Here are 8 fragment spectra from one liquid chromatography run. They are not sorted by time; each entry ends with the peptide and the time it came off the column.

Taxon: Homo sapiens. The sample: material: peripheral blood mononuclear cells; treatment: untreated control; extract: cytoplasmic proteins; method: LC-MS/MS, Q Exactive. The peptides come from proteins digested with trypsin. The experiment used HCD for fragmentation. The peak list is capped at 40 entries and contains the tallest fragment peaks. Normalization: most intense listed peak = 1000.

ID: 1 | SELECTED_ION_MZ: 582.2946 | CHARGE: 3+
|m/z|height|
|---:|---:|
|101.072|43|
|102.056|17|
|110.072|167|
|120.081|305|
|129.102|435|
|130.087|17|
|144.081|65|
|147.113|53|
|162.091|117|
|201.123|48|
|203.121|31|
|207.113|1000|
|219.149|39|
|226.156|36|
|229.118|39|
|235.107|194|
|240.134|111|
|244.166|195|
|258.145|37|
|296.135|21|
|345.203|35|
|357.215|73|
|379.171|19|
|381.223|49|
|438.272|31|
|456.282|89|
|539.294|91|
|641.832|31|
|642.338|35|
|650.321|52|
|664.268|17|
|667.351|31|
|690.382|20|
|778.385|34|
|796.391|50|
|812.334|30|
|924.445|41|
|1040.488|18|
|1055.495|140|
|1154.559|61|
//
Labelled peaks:
101.07,Q immonium
102.06,E immonium
110.07,H immonium
120.08,F immonium
129.10,y1-H2O
130.09,y1-NH3
147.11,y1
201.12,internal-VE-CO
207.11,a2
226.16,y2-H2O
229.12,internal-VE
235.11,b2
240.13,internal-EK-H2O
244.17,y2
258.15,internal-EK
296.14,internal-GTH
357.22,internal-VEK
381.22,y3
456.28,internal-VEKV
539.29,y5
641.83,y11++
642.34,y11++ iso1
650.32,y6-NH3
667.35,y6
690.38,b6
778.39,y7-H2O
796.39,y7
924.45,y8
1055.50,y9
1154.56,y10
Best hit: SFVEKVMQEQGTHPK
Confidence in the match: very strong
Other contenders: none close
Retention time: 60.3 min

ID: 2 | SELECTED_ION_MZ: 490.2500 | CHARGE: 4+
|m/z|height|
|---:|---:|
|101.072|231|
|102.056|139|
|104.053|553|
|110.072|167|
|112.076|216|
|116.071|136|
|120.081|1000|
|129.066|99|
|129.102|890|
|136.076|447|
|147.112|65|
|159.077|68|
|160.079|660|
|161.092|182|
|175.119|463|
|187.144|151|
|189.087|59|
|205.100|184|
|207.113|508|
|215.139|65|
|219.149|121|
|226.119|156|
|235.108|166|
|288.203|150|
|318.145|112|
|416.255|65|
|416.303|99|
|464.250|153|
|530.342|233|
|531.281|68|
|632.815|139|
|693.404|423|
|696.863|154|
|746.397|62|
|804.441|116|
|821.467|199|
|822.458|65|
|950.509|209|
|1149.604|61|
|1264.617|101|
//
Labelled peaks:
101.07,Q immonium
102.06,E immonium
104.05,M immonium
120.08,F immonium
136.08,Y immonium
161.09,internal-TS-CO
175.12,y1
189.09,internal-TS
205.10,a2
207.11,internal-SF-CO
235.11,internal-SF
288.20,y2
416.30,y3
530.34,y4
531.28,y8-NH3++
632.82,y10++
693.40,y5
696.86,y11++
746.40,y12++
804.44,y6-NH3
821.47,y6
950.51,y7
1149.60,y9
1264.62,y10
Best hit: MTSFVKDAQEQYNKLR
Confidence in the match: very strong
Other contenders: none close
Retention time: 108.9 min

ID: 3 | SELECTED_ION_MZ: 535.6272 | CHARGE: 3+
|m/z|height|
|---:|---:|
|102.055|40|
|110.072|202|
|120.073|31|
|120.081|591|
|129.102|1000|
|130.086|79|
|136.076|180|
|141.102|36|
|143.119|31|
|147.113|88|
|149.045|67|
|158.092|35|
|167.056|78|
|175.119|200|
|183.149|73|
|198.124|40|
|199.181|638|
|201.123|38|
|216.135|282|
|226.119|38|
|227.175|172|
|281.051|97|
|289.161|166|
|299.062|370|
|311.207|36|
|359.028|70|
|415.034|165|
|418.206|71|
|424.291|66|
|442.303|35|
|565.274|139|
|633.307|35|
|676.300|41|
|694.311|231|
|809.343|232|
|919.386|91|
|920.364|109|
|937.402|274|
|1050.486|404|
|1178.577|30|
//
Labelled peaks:
102.06,E immonium
120.08,F immonium
158.09,y1-NH3
175.12,y1
198.12,internal-SK-H2O
199.18,a2
201.12,internal-IS
216.14,internal-SK
227.18,b2
289.16,y2
418.21,y3
442.30,internal-LISK
565.27,y4
633.31,y10++
676.30,y5-H2O
694.31,y5
809.34,y6
919.39,y7-H2O
937.40,y7
1050.49,y8
1178.58,y9
Best hit: LLISKLQDEFENR
Confidence in the match: very strong
Other contenders: none close
Retention time: 144.5 min

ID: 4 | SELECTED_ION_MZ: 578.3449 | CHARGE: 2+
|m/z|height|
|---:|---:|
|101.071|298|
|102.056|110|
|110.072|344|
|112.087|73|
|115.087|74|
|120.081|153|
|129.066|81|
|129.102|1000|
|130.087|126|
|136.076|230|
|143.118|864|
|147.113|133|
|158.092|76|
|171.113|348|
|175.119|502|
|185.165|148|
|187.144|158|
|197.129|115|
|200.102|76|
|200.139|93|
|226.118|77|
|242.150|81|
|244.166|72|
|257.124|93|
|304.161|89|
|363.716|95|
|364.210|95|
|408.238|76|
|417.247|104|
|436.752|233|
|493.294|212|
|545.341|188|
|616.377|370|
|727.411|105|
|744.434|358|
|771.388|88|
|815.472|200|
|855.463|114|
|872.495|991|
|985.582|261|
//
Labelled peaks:
101.07,Q immonium
102.06,E immonium
112.09,R-NH3 immonium
129.07,internal-GA
143.12,a2
158.09,y1-NH3
171.11,b2
175.12,y1
200.10,internal-AQ
200.14,internal-AK
242.15,internal-LGA
257.12,internal-GAQ
304.16,y2
363.72,y6-H2O++
364.21,y6-NH3++
408.24,y7++
417.25,y3
436.75,y8++
493.29,y9++
545.34,y4
616.38,y5
727.41,y6-NH3
744.43,y6
815.47,y7
855.46,y8-NH3
872.50,y8
985.58,y9
Best hit: GLLGAQAKLER
Confidence in the match: very strong
Other contenders: none close
Retention time: 52.1 min

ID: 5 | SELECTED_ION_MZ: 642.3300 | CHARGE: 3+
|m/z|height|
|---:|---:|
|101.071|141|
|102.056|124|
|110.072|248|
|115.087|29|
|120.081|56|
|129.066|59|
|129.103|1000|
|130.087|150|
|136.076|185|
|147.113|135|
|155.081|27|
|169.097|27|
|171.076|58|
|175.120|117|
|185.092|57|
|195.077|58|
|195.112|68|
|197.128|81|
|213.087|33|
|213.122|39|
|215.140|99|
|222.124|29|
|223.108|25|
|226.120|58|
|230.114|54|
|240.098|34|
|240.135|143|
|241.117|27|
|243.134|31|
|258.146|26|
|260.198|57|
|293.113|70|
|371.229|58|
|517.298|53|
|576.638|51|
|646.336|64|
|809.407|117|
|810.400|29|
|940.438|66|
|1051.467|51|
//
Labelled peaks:
101.07,Q immonium
102.06,E immonium
129.10,y1-H2O
130.09,y1-NH3
136.08,Y immonium
147.11,y1
240.14,b2-H2O
241.12,b2-NH3
258.15,b2
260.20,y2
371.23,b3
517.30,y4
646.34,y5
809.41,y6
940.44,y7
1051.47,y8-NH3
Best hit: KEIETQKQMYEEQIK
Confidence in the match: very strong
Other contenders: none close
Retention time: 30.0 min

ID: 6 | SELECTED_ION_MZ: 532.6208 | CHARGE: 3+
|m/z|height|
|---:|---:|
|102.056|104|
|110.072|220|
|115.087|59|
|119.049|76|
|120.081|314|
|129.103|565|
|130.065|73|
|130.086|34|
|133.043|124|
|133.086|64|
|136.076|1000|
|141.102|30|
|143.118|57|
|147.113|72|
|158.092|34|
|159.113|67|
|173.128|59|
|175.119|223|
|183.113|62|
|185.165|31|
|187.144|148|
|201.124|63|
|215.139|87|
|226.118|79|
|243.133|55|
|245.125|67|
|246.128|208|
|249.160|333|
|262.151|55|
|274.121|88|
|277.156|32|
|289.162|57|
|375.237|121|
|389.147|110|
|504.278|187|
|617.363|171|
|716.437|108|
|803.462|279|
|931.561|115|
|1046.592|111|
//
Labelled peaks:
102.06,E immonium
133.04,C(cam) immonium
136.08,Y immonium
158.09,y1-NH3
173.13,internal-LS-CO
175.12,y1
183.11,internal-LS-H2O
201.12,internal-LS
215.14,internal-IE-CO
243.13,internal-IE
245.13,y2-NH3
246.13,internal-LC[Carbamidomethyl]-CO
249.16,a2
262.15,y2
274.12,internal-LC[Carbamidomethyl]
277.16,b2
375.24,y3
389.15,internal-C[Carbamidomethyl]LD
504.28,y4
617.36,y5
716.44,y6
803.46,y7
931.56,y8
1046.59,y9
Best hit: YLC[Carbamidomethyl]LDKSVIELSR
Confidence in the match: very strong
Other contenders: none close
Retention time: 138.6 min

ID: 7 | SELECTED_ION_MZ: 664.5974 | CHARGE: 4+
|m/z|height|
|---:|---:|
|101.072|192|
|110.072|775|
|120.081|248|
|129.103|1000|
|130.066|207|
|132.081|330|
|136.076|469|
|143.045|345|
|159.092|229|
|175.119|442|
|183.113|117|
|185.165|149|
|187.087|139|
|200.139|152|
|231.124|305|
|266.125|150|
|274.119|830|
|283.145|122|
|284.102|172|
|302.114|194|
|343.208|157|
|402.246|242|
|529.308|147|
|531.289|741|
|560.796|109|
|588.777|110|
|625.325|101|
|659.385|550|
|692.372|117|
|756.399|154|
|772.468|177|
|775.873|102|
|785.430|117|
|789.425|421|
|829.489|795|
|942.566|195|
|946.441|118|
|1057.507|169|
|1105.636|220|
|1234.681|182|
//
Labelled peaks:
101.07,Q immonium
110.07,H immonium
136.08,Y immonium
159.09,W immonium
175.12,y1
266.13,internal-HQ
274.12,a2
284.10,b2-H2O
302.11,b2
402.25,y3
531.29,y4
588.78,b9-H2O++
659.39,y5
772.47,y6
775.87,b12++
785.43,y19+++
829.49,y7
942.57,y8
1057.51,b8
1105.64,y9
1234.68,y10
Best hit: DWEENRVKHQVEYLGLKENIR
Confidence in the match: very strong
Other contenders: none close
Retention time: 105.1 min

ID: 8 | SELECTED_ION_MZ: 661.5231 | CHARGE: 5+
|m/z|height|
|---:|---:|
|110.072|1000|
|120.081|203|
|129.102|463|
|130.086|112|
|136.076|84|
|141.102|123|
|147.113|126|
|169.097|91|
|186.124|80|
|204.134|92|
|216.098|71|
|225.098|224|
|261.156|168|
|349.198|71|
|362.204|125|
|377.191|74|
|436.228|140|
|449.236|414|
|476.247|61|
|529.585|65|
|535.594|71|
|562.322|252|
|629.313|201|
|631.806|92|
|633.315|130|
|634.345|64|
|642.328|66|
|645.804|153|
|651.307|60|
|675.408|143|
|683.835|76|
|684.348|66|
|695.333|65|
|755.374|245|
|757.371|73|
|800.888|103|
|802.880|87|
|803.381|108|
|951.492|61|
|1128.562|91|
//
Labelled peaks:
110.07,H immonium
120.08,F immonium
129.10,y1-H2O
130.09,y1-NH3
136.08,Y immonium
141.10,a2
147.11,y1
169.10,b2
186.12,y2-H2O
204.13,y2
216.10,internal-TN
225.10,internal-SH
261.16,y3
362.20,y4
377.19,b7-H2O++
449.24,y5
535.59,b15+++
562.32,y6
633.32,y12++
645.80,b12++
675.41,y7
683.84,y13++
684.35,b6
695.33,b13++
757.37,y14++
800.89,y15++
802.88,b15++
803.38,b15++ iso1
1128.56,y11
Best hit: APSHKYSAHSSHVTNVSFTHNDSHLISTGGK
Confidence in the match: very strong
Other contenders: none close
Retention time: 32.5 min